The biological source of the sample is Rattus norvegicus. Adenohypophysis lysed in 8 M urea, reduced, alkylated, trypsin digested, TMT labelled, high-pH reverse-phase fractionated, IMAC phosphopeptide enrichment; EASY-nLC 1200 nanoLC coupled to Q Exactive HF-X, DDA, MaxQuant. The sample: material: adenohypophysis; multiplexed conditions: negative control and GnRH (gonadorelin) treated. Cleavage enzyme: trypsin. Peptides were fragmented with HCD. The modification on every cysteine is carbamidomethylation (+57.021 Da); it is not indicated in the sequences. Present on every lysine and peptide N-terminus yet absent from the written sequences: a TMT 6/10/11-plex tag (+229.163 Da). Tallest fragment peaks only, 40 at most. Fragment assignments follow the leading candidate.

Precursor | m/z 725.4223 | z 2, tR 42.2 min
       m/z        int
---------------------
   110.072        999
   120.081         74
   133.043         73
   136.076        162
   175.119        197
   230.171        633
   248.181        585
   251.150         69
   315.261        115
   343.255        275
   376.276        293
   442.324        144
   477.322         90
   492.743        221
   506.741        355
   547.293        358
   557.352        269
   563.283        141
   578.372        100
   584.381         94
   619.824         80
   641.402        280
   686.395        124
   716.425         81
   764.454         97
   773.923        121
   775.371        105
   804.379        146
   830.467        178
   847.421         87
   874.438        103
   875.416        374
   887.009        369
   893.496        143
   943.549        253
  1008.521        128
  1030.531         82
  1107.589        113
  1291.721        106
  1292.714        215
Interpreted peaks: {"cleaved tag": 230.171, "a1": 315.261, "b1": 343.255, "y1": 376.276, "b2": 442.324, "y2": 477.322, "b3": 557.352, "y3": 578.372, "b4": 686.395, "parent-H2O++": 716.425, "y4": 764.454, "y5": 893.496, "y6": 1008.521, "y7": 1107.589}
Match: LVDEWTTK [secure]
Modified residues: only the fixed ones
Monoisotopic mass: 1448.8281 Da
Precursor error: +1.4 ppm
Intensity explained: 31%
Backbone bonds with an ion: 7 of 7
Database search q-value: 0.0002